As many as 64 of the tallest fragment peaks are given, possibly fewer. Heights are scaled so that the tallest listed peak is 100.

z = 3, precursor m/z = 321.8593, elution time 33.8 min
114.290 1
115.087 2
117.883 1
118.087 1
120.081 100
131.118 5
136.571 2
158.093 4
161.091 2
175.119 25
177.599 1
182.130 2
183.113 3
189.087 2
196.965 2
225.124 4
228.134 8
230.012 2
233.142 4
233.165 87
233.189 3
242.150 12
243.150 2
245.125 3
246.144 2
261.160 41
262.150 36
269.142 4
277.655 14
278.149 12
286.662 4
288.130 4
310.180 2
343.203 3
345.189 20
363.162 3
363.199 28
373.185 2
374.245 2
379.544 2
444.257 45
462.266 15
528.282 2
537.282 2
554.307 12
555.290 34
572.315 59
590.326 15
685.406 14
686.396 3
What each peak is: y1 (175.119), y2 (262.150), y3 (363.199), y4 (462.266), y5 (590.326), b2 (261.160), b3 (374.245), y1-NH3 (158.093), y2-NH3 (245.125), y3-H2O (345.189), y4-H2O (444.257), y5-H2O (572.315), y5-H2O 2+ (286.662), y6-H2O (685.406), y6-H2O 2+ (343.203), b2-H2O (243.150), a2 (233.165), int TS-CO (161.091), int TS (189.087), int QV (228.134), int LQ (242.150), imm(F) (120.081)
Peptide: IFLQVTSR
Chance of being right: 0.99
Alternative assignments: none
Formula: C44H74N12O12; Theoretical neutral mass: 962.5549 Da; Mass error: +1.2 ppm; Matched intensity: 80%; Species: Homo sapiens; Neutral mass: 962.556 Da

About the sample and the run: Sample: Homo sapiens. For digestion, trypsin was used. Precursors were fragmented using HCD.